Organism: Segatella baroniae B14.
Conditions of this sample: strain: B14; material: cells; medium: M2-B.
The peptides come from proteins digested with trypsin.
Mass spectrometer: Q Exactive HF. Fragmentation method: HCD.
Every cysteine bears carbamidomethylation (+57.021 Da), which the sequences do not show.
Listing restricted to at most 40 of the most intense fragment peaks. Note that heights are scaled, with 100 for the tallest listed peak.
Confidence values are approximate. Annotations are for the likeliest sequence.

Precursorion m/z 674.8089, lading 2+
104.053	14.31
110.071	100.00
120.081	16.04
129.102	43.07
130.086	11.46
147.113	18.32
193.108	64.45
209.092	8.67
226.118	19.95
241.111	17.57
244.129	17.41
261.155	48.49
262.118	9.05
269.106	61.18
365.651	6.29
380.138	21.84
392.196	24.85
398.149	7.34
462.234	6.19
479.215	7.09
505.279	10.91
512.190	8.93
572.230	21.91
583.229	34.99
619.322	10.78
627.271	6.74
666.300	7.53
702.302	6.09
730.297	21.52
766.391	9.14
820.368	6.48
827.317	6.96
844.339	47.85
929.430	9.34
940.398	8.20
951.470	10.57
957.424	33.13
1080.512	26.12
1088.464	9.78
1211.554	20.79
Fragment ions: 104.053 [imm(M)] | 110.071 [imm(H)] | 120.081 [imm(F)] | 129.102 [y1-H2O] | 130.086 [y1-NH3] | 147.113 [y1] | 241.111 [a2] | 244.129 [y2-NH3] | 261.155 [y2] | 262.118 [internal FN] | 269.106 [b2] | 365.651 [b6²⁺] | 380.138 [b3-H2O] | 392.196 [y3] | 398.149 [b3] | 479.215 [b8²⁺] | 505.279 [y4] | 512.190 [b4] | 583.229 [b5] | 619.322 [y5] | 666.300 [parent-NH3²⁺] | 702.302 [a6] | 730.297 [b6] | 766.391 [y6] | 827.317 [b7-NH3] | 844.339 [b7] | 929.430 [a8] | 940.398 [b8-NH3] | 951.470 [y8] | 957.424 [b8] | 1080.512 [y9] | 1088.464 [b9] | 1211.554 [y10]
Best hit: HMENAFNLMNK
Probability: 0.99
Mods: none
Molecular formula: C57H89N17O17S2
Calculated mass: 1347.6064 Da
Cleavages seen: 10 of 10
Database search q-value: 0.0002
Precursor neutral mass: 1347.603 Da